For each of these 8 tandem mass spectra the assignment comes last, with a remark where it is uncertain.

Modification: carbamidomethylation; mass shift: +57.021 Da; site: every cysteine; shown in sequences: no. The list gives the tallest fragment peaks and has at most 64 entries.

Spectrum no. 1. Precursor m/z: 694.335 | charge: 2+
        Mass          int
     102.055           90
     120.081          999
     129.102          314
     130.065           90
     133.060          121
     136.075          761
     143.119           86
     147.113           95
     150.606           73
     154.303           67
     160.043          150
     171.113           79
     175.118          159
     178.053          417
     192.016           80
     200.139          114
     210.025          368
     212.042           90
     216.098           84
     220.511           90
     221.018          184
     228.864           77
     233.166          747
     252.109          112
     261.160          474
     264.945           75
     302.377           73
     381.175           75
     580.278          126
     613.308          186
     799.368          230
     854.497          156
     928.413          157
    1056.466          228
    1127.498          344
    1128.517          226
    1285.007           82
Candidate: SQPFNPDAAQANK
Confidence: 25%
Alternatives: anything else (confidence 75%)
Interpreted peaks:
147.113,y1
261.160,y2
216.098,b2
928.413,b9
1056.466,b10
1127.498,b11
129.102,y1-H2O
120.081,imm F

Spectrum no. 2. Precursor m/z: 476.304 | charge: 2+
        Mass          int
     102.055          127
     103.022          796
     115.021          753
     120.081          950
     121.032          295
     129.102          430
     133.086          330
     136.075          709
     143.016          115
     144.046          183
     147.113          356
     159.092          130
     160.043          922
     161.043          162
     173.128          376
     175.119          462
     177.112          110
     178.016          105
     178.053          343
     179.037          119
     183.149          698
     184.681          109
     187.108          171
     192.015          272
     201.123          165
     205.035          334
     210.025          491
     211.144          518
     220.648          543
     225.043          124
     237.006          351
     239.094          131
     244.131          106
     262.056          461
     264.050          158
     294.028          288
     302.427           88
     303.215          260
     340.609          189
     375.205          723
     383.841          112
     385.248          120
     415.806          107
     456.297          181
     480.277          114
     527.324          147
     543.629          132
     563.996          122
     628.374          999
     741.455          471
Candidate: LPLTAAPLR
Confidence: 90%
Interpreted peaks:
175.119,y1
456.297,y4
527.324,y5
628.374,y6
741.455,y7
211.144,b2
183.149,a2

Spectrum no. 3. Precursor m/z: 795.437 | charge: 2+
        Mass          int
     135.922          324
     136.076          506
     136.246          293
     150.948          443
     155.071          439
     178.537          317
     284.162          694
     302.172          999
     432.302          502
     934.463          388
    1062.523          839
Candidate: STILLQTLCNLASR
Confidence: 60%
Alternatives: anything else (confidence 40%)
Interpreted peaks:
934.463,y8
1062.523,y9
302.172,b3
284.162,b3-H2O

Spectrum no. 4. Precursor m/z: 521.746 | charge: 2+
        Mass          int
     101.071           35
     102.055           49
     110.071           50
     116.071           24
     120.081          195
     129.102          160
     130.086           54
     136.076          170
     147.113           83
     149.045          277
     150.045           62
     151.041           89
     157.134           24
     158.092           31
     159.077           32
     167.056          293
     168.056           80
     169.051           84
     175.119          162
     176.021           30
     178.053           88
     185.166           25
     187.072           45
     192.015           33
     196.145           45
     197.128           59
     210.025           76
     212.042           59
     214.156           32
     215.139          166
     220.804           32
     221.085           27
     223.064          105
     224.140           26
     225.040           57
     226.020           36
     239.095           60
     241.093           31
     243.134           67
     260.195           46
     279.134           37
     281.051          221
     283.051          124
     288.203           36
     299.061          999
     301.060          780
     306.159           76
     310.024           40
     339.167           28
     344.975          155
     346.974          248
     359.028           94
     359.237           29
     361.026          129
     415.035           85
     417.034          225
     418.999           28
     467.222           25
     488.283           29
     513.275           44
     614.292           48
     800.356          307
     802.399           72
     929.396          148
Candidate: IEGEFYER
Confidence: 80%
Alternatives: anything else (confidence 20%)
Interpreted peaks:
175.119,y1
467.222,y3
614.292,y4
800.356,y6
929.396,y7
243.134,b2
158.092,y1-NH3
215.139,a2
102.055,imm E
120.081,imm F
136.076,imm Y

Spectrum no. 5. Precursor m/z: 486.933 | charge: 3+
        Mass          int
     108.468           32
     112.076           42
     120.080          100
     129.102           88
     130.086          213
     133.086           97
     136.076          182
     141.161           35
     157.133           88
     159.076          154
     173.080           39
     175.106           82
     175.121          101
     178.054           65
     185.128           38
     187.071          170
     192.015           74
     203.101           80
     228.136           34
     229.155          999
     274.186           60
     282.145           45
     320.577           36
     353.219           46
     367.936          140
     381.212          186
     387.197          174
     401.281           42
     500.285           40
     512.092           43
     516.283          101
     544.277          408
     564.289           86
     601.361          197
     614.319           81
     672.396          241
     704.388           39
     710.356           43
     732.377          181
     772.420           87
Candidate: YRPFPAINLPDR
Confidence: 90%
Interpreted peaks:
175.121,y1
387.197,y3
500.285,y4
614.319,y5
564.289,b4
732.377,b6
704.388,a6
120.080,imm F
136.076,imm Y

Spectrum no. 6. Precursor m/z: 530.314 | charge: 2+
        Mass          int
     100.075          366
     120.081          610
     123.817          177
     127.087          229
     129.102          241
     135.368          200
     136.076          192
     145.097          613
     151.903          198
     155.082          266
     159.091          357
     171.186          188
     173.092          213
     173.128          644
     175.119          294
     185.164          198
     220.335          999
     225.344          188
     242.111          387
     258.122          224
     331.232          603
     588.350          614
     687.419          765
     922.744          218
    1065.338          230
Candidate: ATSIVAWLAK
Confidence: 90%
Interpreted peaks:
331.232,y3
588.350,y5
687.419,y6
173.092,b2
129.102,y1-H2O
155.082,b2-H2O
242.111,b3-H2O
145.097,a2
258.122,int AW
159.091,imm W

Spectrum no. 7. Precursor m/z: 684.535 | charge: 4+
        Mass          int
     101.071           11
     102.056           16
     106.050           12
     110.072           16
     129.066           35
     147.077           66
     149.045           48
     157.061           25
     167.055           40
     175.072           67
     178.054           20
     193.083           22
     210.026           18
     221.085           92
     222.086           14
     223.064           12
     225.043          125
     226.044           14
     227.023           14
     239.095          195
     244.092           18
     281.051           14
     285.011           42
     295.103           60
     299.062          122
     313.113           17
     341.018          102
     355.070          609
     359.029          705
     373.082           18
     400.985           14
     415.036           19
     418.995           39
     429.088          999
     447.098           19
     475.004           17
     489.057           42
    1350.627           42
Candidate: unassigned

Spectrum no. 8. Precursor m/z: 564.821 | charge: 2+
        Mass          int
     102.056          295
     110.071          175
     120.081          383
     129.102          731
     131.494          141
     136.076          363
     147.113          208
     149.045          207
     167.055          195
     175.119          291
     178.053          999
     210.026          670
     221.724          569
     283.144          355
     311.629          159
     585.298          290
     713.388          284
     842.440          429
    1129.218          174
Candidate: unknown

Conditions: The protease here was trypsin. Data acquired on Orbitrap Fusion. The peak lists were processed by MaxQuant, which moves fragments of known charge to their 1+ m/z.